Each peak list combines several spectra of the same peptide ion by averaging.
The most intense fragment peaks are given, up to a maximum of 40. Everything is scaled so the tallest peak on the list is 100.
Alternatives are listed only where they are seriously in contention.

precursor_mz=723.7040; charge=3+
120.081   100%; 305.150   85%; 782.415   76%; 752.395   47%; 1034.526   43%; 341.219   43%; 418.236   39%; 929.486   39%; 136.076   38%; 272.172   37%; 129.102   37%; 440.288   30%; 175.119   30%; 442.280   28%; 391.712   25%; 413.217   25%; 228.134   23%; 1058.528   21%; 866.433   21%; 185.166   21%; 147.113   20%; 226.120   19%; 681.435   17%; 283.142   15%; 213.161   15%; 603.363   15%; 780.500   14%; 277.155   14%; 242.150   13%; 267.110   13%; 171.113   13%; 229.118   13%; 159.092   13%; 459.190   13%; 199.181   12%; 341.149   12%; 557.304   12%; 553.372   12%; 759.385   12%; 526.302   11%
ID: [+27.9949]-YLLLQQFSNPANPEIHEK
Posterior probability: 0.90
Molecular formula: C99H149N25O30 | Explained intensity: 49% | Taxon: Escherichia coli | Residues whose order the peaks leave open: Y1-L2, L4-N9, P10-A11, P13-E14, H16-E17
Peak labels:
120.081   100% (imm. F); 305.150   85% (b2); 782.415   76% (unknown); 752.395   47% (y6); 1034.526   43% (y9); 341.219   43% (unknown); 418.236   39% (b3); 929.486   39% (unknown); 136.076   38% (imm. Y); 272.172   37% (unknown); 129.102   37% (y1-H2O); 440.288   30% (unknown); 175.119   30% (unknown); 442.280   28% (unknown); 391.712   25% (unknown); 413.217   25% (y3); 228.134   23% (unknown); 1058.528   21% (unknown); 866.433   21% (y7); 185.166   21% (unknown); 147.113   20% (y1); 226.120   19% (unknown); 681.435   17% (unknown); 283.142   15% (internal NPA); 213.161   15% (unknown); 603.363   15% (unknown); 780.500   14% (unknown); 277.155   14% (a2); 242.150   13% (internal LQ); 267.110   13% (internal HE); 171.113   13% (unknown); 229.118   13% (unknown); 159.092   13% (unknown); 459.190   13% (unknown); 199.181   12% (unknown); 341.149   12% (internal NPE); 557.304   12% (unknown); 553.372   12% (unknown); 759.385   12% (unknown); 526.302   11% (y4)

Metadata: Sample: Escherichia coli. Spectra were acquired by HCD fragmentation.